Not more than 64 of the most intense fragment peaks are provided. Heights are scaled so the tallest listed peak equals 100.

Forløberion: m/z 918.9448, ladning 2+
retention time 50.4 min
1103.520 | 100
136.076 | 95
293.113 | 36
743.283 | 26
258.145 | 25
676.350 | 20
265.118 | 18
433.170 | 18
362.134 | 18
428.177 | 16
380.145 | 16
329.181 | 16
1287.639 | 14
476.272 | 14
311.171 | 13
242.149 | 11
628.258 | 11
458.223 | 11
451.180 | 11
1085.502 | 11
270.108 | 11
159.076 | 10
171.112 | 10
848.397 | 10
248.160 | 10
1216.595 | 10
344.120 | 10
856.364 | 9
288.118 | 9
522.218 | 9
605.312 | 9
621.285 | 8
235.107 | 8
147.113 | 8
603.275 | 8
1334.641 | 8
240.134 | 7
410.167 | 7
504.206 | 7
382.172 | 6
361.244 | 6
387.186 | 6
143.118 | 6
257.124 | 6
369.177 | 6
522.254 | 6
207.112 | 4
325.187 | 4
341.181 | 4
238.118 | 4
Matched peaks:
y1	147.113
y2	248.160
y3	361.244
y4	476.272
y5	605.312
y6	676.350
y8	848.397
y11	1103.520
y12	1216.595
y13	1287.639
b2	293.113
b3	380.145
b4	451.180
b6	621.285
y11-18	1085.502
b3-18	362.134
b4-18	433.170
b6-18	603.275
a2	265.118
int. AV-28	143.118
int. SA	159.076
int. AV	171.112
int. SAV-18	240.134
int. AVA	242.149
int. SAV	258.145
int. ESA-18	270.108
int. ESA	288.118
int. SAVA	329.181
int. ESAV	387.186
int. PSAGD	428.177
imm(Y)	136.076
Assignment: YESAVAIPSAGDAEDLTK, probability 99%
Precursor mass error: -2.1 ppm
Matched intensity: 78%
Protein's organism: Synechococcus elongatus
Cleavage: one end was not made by the enzyme
Residues the ladder does not order: Y1-E2, P8-A10, G11-D12

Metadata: This one is from Synechococcus elongatus PCC 7942 = FACHB-805. Sample details: strain: PCC 7942; material: isolated thylakoid membranes; genotype: wild type; medium: BG11; treatment: growth light (40 µmol photons m-2 s-1); time: 14 days. Proteins were cut into peptides with trypsin. For these measurements the instrument was Q Exactive.